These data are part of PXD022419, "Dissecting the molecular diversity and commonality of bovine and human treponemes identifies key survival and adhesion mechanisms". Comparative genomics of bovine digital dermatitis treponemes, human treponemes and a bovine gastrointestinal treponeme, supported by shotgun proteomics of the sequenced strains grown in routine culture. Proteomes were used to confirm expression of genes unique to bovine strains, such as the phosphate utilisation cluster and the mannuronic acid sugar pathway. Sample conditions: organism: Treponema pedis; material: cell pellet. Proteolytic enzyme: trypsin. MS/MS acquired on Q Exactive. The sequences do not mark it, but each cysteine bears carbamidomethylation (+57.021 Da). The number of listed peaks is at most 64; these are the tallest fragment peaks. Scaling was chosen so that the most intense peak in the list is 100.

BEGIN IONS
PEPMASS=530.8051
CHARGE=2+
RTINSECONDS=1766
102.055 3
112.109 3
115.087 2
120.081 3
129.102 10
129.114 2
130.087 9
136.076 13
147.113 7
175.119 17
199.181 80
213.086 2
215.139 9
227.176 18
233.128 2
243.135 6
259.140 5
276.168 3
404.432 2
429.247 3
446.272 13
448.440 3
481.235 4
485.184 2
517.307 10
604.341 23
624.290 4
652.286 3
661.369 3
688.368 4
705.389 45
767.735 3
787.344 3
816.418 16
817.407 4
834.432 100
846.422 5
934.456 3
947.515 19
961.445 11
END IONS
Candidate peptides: {"IIETSAGLTR": "confident"}
Modified residues: none | Monoisotopic mass: 1059.5924 Da | Share of listed intensity explained: 79% | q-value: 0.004 | Specificity: one end was not made by the enzyme
Peak labels:
- y8, 834.432
- a2, 199.181
- y7, 705.389
- y6, 604.341
- y9, 947.515
- b2, 227.176
- y1, 175.119
- y8-18, 816.418
- y4, 446.272
- y5, 517.307
- internal LT, 215.139
- internal IE, 243.135
- y2-17, 259.140
- y8-17, 817.407
- y7-17, 688.368
- imm. E, 102.055
- y2, 276.168
- y4-17, 429.247
- imm. R, 129.114